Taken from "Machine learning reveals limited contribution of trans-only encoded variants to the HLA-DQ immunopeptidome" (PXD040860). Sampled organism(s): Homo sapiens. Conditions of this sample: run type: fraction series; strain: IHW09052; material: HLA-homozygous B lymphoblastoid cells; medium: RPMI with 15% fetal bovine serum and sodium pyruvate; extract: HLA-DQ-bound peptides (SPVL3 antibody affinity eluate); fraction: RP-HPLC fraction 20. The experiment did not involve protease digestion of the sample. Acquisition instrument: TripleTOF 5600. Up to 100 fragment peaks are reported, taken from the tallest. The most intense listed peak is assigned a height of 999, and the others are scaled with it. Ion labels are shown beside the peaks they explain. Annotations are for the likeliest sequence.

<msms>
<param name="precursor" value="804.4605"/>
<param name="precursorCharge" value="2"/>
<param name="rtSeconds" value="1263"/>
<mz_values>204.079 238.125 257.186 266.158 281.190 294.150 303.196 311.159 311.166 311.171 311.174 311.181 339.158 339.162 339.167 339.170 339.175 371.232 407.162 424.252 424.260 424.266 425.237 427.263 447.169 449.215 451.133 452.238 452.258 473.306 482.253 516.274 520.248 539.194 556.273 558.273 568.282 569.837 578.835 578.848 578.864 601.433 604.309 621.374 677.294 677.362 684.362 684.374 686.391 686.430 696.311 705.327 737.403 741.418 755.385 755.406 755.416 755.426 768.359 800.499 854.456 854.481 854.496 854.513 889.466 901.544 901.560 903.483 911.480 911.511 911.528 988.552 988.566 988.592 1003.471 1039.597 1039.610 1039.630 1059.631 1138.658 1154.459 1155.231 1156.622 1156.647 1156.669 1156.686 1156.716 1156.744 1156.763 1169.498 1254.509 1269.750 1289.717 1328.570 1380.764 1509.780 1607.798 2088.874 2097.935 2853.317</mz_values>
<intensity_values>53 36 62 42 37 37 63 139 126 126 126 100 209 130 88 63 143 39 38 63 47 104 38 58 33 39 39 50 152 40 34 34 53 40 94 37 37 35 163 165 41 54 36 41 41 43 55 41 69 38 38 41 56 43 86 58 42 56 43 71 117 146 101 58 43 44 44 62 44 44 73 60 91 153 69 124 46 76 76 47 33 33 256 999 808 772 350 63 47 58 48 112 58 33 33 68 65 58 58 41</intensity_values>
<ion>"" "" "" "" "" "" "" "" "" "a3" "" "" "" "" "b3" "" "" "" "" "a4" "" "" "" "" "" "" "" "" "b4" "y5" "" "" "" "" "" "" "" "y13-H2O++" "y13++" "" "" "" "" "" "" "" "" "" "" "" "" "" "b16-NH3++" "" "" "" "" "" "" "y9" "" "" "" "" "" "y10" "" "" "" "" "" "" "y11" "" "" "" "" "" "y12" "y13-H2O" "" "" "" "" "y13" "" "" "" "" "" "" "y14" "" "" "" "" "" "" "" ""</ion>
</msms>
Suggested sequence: [-17.0265]-QNIIPASTGAAKAVGKV 0.90
Mods: cyclisation to pyroglutamate on the N-terminus
Formula: C71H122N20O22
Mass error: +1.4 ppm
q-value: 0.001
Measured neutral mass: 1606.906 Da